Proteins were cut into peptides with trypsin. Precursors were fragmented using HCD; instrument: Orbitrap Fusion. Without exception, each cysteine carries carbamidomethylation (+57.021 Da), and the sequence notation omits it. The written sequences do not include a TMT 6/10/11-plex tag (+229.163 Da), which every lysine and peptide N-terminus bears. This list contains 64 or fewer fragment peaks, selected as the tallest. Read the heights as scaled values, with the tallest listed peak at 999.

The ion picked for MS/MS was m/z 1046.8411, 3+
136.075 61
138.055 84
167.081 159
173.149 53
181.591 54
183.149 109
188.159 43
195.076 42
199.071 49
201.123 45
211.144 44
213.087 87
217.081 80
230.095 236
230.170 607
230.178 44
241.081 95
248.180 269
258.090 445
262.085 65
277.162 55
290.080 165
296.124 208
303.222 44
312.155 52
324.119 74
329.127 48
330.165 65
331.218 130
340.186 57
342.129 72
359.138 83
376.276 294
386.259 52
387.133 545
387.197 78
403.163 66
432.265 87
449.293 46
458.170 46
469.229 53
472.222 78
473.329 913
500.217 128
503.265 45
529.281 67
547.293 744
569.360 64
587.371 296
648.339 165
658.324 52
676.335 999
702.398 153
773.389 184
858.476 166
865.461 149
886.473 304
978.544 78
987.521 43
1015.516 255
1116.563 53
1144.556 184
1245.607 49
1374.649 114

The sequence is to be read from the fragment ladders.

The 3+ precursor at m/z 1046.8411 corresponds to a neutral mass of 3137.501 Da.

y series read C-terminus first; origin at water plus a proton (19.018):
y1 376.276: +357.258 = K(+229.16)
y2 473.329: +97.053 = P
y3 587.371: +114.042 = N
y4 702.398: +115.027 = D
y5 865.461: +163.063 = Y
y6 978.544: +113.083 = L/I
What remains between the final y ion and the whole peptide (MH+)? 2159.96 = an open gap

b series, reading in from the N-terminus, initial value a proton (1.007):
b1 331.218: +330.211 = T with the terminal +229.16
b2 432.265: +101.047 = T
b3 547.293: +115.028 = D
b4 676.335: +129.042 = E
b5 773.389: +97.054 = P
b6 886.473: +113.084 = L/I
b7 1015.516: +129.043 = E
b8 1144.556: +129.040 = E
b9 1245.607: +101.051 = T
b10 1374.649: +129.042 = E

Given the precursor mass, the b ion at 1374.649 and the y ion at 978.544 break bonds that are 786.32 apart: an open gap

Reading, N- to C-terminus: TTDEPLEETE{786.32}LYDNPK (unresolved stretches are given as masses). I and L are not distinguished.

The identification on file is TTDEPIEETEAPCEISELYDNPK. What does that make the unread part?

APC(cam)EISE weighs 786.322, for the gap of 786.32.
Total: 3137.500 Da calculated, 3137.501 Da from the precursor.

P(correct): 0.99
What each peak is: immonium Y 136.075 | internal PI-CO 183.149 | internal TD-H2O 199.071 | internal IS 201.123 | internal PI 211.144 | internal TD 217.081 | internal PC-CO 230.095 | cleaved tag 230.170 | internal PC 258.090 | internal CE-CO 262.085 | internal CE 290.080 | a1 303.222 | internal EIS-H2O 312.155 | internal DEP-H2O 324.119 | internal APC 329.127 | internal EIS 330.165 | b1 331.218 | internal EPI 340.186 | internal DEP 342.129 | y1 376.276 | internal PCE 387.133 | internal CEI 403.163 | b2 432.265 | internal EAPC 458.170 | internal EPIE 469.229 | y2 473.329 | internal PCEI 500.217 | b3-H2O 529.281 | b3 547.293 | y3-H2O 569.360 | y3 587.371 | a4 648.339 | b4-H2O 658.324 | b4 676.335 | y4 702.398 | b5 773.389 | a6 858.476 | y5 865.461 | b6 886.473 | y6 978.544 | a7 987.521 | b7 1015.516 | a8 1116.563 | b8 1144.556 | b9 1245.607 | b10 1374.649